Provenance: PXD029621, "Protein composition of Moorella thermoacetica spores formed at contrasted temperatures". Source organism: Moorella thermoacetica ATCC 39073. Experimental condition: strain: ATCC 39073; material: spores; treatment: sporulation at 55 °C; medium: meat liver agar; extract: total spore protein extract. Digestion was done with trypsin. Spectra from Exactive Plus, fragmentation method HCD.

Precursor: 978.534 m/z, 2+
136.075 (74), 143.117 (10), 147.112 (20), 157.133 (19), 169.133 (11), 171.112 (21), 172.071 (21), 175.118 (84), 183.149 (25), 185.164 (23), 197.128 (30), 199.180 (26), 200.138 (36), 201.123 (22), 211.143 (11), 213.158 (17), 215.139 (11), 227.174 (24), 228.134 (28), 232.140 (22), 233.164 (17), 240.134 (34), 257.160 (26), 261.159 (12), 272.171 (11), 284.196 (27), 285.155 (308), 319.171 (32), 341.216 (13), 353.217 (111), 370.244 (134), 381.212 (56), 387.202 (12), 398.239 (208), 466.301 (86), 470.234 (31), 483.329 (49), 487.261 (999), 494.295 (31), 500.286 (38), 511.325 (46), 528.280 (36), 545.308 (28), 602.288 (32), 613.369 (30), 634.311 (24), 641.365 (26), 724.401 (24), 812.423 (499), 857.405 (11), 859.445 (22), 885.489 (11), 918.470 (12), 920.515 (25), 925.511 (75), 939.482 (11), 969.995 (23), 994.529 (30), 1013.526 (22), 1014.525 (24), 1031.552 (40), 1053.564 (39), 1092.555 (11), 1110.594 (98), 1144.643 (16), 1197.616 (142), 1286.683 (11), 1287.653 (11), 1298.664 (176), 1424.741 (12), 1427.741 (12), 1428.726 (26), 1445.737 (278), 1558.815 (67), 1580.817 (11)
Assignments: y1 = 175.118 | y2 = 232.140 | y3 = 319.171 | y5 = 487.261 | y6 = 602.288 | y8 = 812.423 | y9 = 925.511 | y10 = 1053.564 | y11 = 1110.594 | y12 = 1197.616 | y13 = 1298.664 | y14 = 1445.737 | y15 = 1558.815 | b2 = 171.112 | b3 = 285.155 | b4 = 398.239 | b5 = 511.325 | b10 = 1031.552 | b11 = 1144.643 | y5-NH3 = 470.234 | b4-NH3 = 381.212 | b5-NH3 = 494.295 | b6-NH3 = 641.365 | b9-H2O = 885.489 | b10-NH3 = 1014.525 | a2 = 143.117 | a3 = 257.160 | a4 = 370.244 | a5 = 483.329 | GN internal = 172.071 | IP-CO internal = 183.149 | LI-CO internal = 199.180 | NL-CO internal = 200.138 | IP internal = 211.143 | LI internal = 227.174 | NL internal = 228.134 | IF-CO internal = 233.164 | IF internal = 261.159 | NLI internal = 341.216
First choice: IGNLIFTSGQIPLDPASGR, very high, 99%
Modified residues: none
Formula: C87H142N24O27
Calculated monoisotopic mass: 1955.0476 Da
Share of listed intensity explained: 80%
Backbone bonds with an ion: 15 of 18
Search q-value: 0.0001
Order taken from the database: I1-G2, P12-L13, P15-A16